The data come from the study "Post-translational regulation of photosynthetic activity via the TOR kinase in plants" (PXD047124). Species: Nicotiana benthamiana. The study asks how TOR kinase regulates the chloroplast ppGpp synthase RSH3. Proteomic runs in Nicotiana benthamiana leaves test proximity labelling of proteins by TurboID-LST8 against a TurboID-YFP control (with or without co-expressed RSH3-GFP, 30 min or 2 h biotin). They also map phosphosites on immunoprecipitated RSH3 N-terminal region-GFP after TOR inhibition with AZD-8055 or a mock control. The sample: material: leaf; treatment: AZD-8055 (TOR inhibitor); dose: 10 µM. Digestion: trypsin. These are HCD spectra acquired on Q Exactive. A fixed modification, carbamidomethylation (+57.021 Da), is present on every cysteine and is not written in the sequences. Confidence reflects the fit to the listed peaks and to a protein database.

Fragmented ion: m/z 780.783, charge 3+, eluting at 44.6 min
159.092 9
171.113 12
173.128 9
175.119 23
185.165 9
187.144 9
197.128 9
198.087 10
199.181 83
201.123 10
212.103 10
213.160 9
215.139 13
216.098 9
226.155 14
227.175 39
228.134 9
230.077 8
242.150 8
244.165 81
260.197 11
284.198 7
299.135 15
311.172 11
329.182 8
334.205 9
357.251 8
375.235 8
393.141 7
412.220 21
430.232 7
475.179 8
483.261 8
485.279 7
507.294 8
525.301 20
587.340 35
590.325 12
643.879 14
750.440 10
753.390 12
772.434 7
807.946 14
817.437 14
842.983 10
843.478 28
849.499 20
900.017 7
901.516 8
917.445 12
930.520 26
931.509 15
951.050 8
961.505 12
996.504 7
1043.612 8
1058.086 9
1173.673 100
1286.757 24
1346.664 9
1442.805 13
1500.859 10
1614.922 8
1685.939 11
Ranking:
- LLGSATIANGGVLPNIHQNLLPK	90%
PTMs: none
Share of listed intensity explained: 57%
Observed mass: 2339.327 Da
Order not shown by the fragments: S4-I7, A8-N9, G10-V12, P14-I16, H17-L20, P22-K23
Annotation:
mz,ion
171.113,internal LG
185.165,internal VL-CO
187.144,internal TI-CO
197.128,internal TI-H2O
198.087,internal GSA-H2O
199.181,a2
212.103,internal PN
213.160,internal VL
215.139,internal TI
216.098,internal GSA
226.155,y2-H2O
227.175,b2
228.134,internal NI
244.165,y2
284.198,b3
329.182,internal LGSA
357.251,y3
525.301,b6-H2O
587.340,y10^2+
643.879,y11^2+
750.440,y14^2+
842.983,y16^2+
849.499,y7
1173.673,y10
1286.757,y11